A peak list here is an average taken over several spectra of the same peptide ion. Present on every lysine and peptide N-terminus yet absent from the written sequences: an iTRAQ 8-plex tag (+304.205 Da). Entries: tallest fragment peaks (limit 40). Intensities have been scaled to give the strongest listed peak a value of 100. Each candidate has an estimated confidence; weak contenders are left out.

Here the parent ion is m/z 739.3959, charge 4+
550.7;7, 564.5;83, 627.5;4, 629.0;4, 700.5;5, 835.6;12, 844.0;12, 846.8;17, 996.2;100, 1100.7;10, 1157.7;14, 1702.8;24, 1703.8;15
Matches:
#1 IPYAYGMGLISDEIYEPMKR (high)
Modified residues: only the fixed ones
Molecular formula: C121[13C]14H212N30[15N]2O37S2
Calculated mass: 2953.5543 Da
Share of listed intensity explained: 77%
Bond coverage: 6 of 19
Protein match: Serine carboxypeptidase-like 8 (SCPL8, Q8RUW5)
Residues whose order the peaks leave open: P2-M7, L9-I14, P17-R20
Identified fragments:
  835.6 y4
  564.5 y6++
  846.8 y19+++
  1100.7 b7
  1157.7 b8
  996.2 b15++

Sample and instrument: The sample material stems from Arabidopsis thaliana. Peptide fragmentation: CID. Fragment masses are of low resolution, good to about 0.5 m/z.